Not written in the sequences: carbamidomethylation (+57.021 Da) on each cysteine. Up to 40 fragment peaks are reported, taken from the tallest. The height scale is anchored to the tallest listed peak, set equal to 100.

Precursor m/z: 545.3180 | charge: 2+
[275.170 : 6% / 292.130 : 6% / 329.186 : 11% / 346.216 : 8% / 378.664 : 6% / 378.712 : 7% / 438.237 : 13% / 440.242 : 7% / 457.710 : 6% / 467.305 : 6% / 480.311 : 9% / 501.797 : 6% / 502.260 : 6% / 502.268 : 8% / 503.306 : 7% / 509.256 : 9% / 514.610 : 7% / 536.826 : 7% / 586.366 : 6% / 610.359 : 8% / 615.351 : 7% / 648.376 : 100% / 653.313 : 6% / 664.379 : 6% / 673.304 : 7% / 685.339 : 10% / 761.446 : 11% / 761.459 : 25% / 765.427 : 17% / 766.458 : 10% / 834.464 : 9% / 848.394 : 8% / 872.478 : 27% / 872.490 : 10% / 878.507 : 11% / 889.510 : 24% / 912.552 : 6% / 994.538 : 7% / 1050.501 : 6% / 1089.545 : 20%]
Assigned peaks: 275.170: y2 +QK, 438.237: y3 +Y, 648.376: y5 +PI, 761.459: y6 +L, 889.510: y7 +Q, 501.797: y8(2+) +L, 329.186: b3 +SLQ, 872.490: y7-NH3, 292.130: int(YQ), 502.268: int(PIYQ)
Best match: SLQLPIYQK (almost certain, 99%)
Modified residues: none
Calculated mass: 1088.6230 Da
Error: -1.4 ppm
Intensity explained: 44%
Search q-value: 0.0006
Observed mass: 1088.621 Da
Stretches of unproven order: P5-I6, Q8-K9

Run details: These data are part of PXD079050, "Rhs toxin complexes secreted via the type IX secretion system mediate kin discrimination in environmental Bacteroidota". Source species: Chryseobacterium nematophagum. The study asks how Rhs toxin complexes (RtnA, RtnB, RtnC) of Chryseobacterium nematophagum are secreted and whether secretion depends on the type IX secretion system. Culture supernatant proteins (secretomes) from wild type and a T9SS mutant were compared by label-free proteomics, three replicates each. Proteins were digested with trypsin. Tandem mass spectra were obtained on timsTOF HT.